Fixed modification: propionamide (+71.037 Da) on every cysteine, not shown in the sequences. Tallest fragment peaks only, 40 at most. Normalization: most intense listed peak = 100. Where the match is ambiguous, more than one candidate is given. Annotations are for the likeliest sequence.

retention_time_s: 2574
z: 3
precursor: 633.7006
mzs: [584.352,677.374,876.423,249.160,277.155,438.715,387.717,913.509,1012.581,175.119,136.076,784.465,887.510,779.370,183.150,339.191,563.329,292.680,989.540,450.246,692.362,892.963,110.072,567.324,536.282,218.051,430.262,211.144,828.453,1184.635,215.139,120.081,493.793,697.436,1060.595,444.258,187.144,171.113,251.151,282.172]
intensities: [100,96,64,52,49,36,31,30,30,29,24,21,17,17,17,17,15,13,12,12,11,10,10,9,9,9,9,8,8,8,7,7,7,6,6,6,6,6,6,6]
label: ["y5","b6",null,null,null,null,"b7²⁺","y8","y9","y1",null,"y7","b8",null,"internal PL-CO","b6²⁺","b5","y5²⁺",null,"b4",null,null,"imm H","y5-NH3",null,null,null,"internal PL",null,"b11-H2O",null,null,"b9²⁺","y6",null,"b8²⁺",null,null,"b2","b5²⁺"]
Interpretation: HLQALNPLVESIPLAQR
P(correct): 0.99
Alternatives: none found
Formula: C85H143N25O24
Calculated mass: 1898.0738 Da
Precursor mass error: +3.3 ppm
Matched intensity: 59%
Bonds covered: 11 of 16
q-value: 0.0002

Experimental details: Cleavage enzyme: trypsin. Acquisition instrument: Q Exactive.